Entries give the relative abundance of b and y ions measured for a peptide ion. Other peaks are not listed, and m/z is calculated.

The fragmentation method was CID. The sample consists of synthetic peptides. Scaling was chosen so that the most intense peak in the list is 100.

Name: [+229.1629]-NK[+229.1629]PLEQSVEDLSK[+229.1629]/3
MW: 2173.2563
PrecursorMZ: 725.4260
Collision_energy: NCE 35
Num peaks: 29
344.213 4 b1
351.239 10 b2^2+
376.276 17 y1
399.766 2 b3^2+
456.308 13 b4^2+
463.308 45 y2
520.829 50 b5^2+
576.392 58 y3
584.858 34 b6^2+
628.374 55 b7^2+
677.908 40 b8^2+
691.419 36 y4
701.471 12 b2
737.404 2 y11^2+
742.430 47 b9^2+
799.943 100 b10^2+
820.461 49 y5
856.485 43 b11^2+
900.001 19 b12^2+
911.608 3 b4
916.032 5 y12^2+
919.530 13 y6
1006.562 15 y7
1040.651 5 b5
1134.620 8 y8
1168.709 2 b6
1255.741 1 b7
1263.663 4 y9
1473.800 5 y11

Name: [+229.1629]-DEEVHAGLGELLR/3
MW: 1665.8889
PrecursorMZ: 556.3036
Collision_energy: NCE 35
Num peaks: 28
175.119 4 y1
288.203 2 y2
345.197 9 b1
350.721 1 y6^2+
401.287 10 y3
414.751 2 y8^2+
420.208 100 b5^2+
455.727 46 b6^2+
474.240 11 b2
483.280 46 y9^2+
484.238 50 b7^2+
530.330 8 y4
532.814 77 y10^2+
540.780 47 b8^2+
569.291 9 b9^2+
587.351 45 y5
597.336 6 y11^2+
603.282 70 b3
633.812 17 b10^2+
661.857 13 y12^2+
690.354 15 b11^2+
700.435 16 y6
702.351 76 b4
746.896 11 b12^2+
757.457 82 y7
828.494 81 y8
839.410 3 b5
965.553 3 y9

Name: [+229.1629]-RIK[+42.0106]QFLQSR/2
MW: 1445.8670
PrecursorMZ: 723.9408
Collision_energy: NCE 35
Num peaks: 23
262.151 5 y2
386.271 29 b1
389.714 4 y6^2+
390.210 10 y3
399.263 5 b4^2+
472.798 28 b5^2+
474.767 2 y7^2+
499.355 10 b2
503.294 9 y4
529.340 34 b6^2+
531.309 2 y8^2+
593.369 100 b7^2+
636.885 96 b8^2+
650.362 19 y5
669.461 17 b3
778.421 13 y6
797.519 19 b4
944.588 19 b5
948.526 24 y7
1057.672 35 b6
1061.610 61 y8
1185.731 25 b7
1272.763 45 b8

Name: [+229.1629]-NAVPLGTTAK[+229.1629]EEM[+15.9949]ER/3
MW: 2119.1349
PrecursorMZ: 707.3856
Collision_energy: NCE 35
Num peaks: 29
304.162 3 y2
344.213 15 b1
355.145 2 y5^2+
415.250 41 b2
451.197 14 y3
514.319 77 b3
533.774 2 y6^2+
569.292 6 y7^2+
580.240 21 y4
611.371 6 b4
619.816 14 y8^2+
670.340 17 y9^2+
698.851 53 y10^2+
724.456 12 b5
755.393 2 y11^2+
770.959 68 b11^2+
781.477 5 b6
803.919 100 y12^2+
835.480 61 b12^2+
853.453 23 y13^2+
882.525 5 b7
888.972 30 y14^2+
908.998 6 b13^2+
973.519 61 b14^2+
983.572 88 b8
1054.609 5 b9
1066.540 3 y6
1396.694 3 y10
1606.831 2 y12

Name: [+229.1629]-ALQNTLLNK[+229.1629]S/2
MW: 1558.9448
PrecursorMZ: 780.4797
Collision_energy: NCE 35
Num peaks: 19
301.207 20 b1
414.291 20 b2
463.308 11 y2
542.350 23 b3
573.838 1 y8^2+
577.351 27 y3
630.380 3 y9^2+
656.393 20 b4
690.435 34 y4
727.958 100 b9^2+
757.441 38 b5
803.519 15 y5
870.525 28 b6
904.567 18 y6
983.609 24 b7
1018.609 27 y7
1097.652 13 b8
1146.668 22 y8
1259.752 20 y9

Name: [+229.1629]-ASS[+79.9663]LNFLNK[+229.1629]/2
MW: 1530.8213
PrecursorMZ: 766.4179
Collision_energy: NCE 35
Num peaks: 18
301.207 22 b1
375.739 2 y4^2+
376.276 33 y1
388.239 20 b2
489.303 3 y6^2+
490.319 43 y2
555.238 3 b3
603.403 39 y3
668.322 3 b4
750.471 41 y4
782.365 16 b5
864.514 55 y5
929.433 18 b6
977.598 100 y6
1042.517 20 b7
1144.596 7 y7
1156.560 17 b8
1231.629 5 y8

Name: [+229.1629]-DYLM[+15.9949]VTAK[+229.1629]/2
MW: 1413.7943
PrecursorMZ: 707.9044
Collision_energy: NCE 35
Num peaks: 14
345.197 75 b1
376.276 58 y1
447.313 50 y2
508.260 67 b2
548.361 92 y3
621.345 100 b3
647.429 58 y4
768.380 42 b4
794.464 33 y5
867.448 42 b5
907.548 25 y6
968.496 17 b6
1039.533 17 b7
1070.612 67 y7

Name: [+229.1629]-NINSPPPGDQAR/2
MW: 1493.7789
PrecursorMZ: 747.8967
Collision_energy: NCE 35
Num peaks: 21
246.156 1 y2
344.213 31 b1
370.688 1 y7^2+
374.215 53 y3
457.297 22 b2
489.242 3 y4
546.263 3 y5
571.340 45 b3
643.316 12 y6
658.372 85 b4
740.369 13 y7
755.425 4 b5
837.421 100 y8
852.478 4 b6
924.453 28 y9
1006.552 3 b8
1038.496 43 y10
1121.579 55 b9
1151.580 16 y11
1249.637 4 b10
1320.675 7 b11

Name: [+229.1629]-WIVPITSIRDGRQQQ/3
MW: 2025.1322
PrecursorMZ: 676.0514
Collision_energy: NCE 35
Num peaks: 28
366.175 1 y6^2+
403.194 2 y3
416.250 21 b1
444.226 9 y7^2+
500.768 5 y8^2+
529.334 32 b2
544.284 7 y9^2+
559.295 4 y4
594.808 7 y10^2+
616.316 59 y5
628.402 91 b3
648.406 61 b9^2+
651.350 10 y11^2+
699.876 23 y12^2+
705.919 100 b10^2+
725.455 4 b4
731.343 26 y6
734.430 7 b11^2+
749.410 28 y13^2+
805.952 48 y14^2+
812.480 11 b12^2+
838.539 18 b5
876.510 9 b13^2+
887.444 4 y7
939.586 13 b6
940.539 13 b14^2+
1026.619 4 b7
1139.703 2 b8

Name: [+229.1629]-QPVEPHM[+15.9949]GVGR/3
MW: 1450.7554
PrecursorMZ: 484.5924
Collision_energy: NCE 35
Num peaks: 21
175.119 2 y1
232.140 1 y2
336.666 8 y6^2+
358.229 14 b1
385.192 100 y7^2+
388.230 12 y4
449.714 2 y8^2+
455.282 1 b2
459.256 16 b6^2+
532.773 5 b7^2+
535.266 16 y5
547.774 4 y10^2+
554.350 8 b3
561.284 1 b8^2+
610.818 1 b9^2+
639.329 4 b10^2+
672.325 3 y6
683.393 78 b4
769.377 7 y7
780.445 2 b5
898.420 1 y8

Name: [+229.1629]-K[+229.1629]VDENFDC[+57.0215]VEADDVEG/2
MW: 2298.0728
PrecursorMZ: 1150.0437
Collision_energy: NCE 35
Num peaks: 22
587.428 3 b1
605.241 1 y6
686.497 2 b2
734.284 11 y7
783.405 8 b9^2+
801.523 22 b3
833.352 1 y8
847.927 30 b10^2+
883.445 15 b11^2+
930.566 4 b4
940.959 26 b12^2+
993.383 1 y9
998.472 100 b13^2+
1044.609 4 b5
1048.006 36 b14^2+
1112.528 37 b15^2+
1191.677 4 b6
1306.704 18 b7
1466.735 2 b8
1498.564 2 y13
1565.803 7 b9
1694.846 4 b10

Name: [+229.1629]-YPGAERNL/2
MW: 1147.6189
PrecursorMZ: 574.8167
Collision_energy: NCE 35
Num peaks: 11
393.234 56 b1
402.246 15 y3
452.248 35 b6^2+
490.286 3 b2
509.269 42 b7^2+
531.289 3 y4
547.308 5 b3
618.345 10 b4
659.347 3 y6
747.387 23 b5
756.400 100 y7

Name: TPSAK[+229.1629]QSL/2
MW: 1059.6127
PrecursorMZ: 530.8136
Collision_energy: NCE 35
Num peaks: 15
199.108 16 b2
219.134 10 y2
286.140 5 b3
347.193 14 y3
352.729 2 y4^2+
357.177 28 b4
421.750 100 b6^2+
431.763 15 y6^2+
465.266 71 b7^2+
480.290 12 y7^2+
704.450 18 y4
714.435 24 b5
775.488 10 y5
842.493 3 b6
862.520 10 y6

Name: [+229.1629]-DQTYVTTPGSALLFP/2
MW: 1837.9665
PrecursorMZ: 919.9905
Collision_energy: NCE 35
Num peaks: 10
704.398 4 y7
737.367 14 b4
801.451 29 y8
836.435 32 b5
902.498 7 y9
937.483 25 b6
1038.531 100 b7
1350.674 7 b11
1463.758 4 b12
1576.842 18 b13